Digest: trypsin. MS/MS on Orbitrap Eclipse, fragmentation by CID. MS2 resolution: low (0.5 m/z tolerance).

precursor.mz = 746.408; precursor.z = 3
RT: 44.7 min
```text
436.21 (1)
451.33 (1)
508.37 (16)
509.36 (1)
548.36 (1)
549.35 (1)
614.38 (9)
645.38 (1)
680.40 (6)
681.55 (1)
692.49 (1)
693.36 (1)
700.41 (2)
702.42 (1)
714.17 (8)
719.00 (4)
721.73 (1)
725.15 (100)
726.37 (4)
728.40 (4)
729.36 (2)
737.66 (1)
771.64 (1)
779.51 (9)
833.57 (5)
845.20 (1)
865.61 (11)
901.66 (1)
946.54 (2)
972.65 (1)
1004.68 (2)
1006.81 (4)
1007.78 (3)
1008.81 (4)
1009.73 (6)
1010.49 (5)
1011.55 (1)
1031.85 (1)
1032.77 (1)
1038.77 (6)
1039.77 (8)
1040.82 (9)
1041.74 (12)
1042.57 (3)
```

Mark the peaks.
508.37 y2
509.36 y2 isotope
614.38 y6^2
680.40 y4
681.55 y4 isotope
700.41 y8^2
779.51 b9^2
865.61 b11^2

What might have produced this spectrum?
[+304.2071]-MLM[+15.9949]AAGDK[+304.2071]DGDGK[+304.2071]
Estimated confidence: high, 98%

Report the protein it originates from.
Parvalbumin alpha (PVALB, P20472), residues 85 to 97.

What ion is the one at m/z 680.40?
Identity of m/z 680.40: y4 - the last 4 residues (GDGK), charge 1+.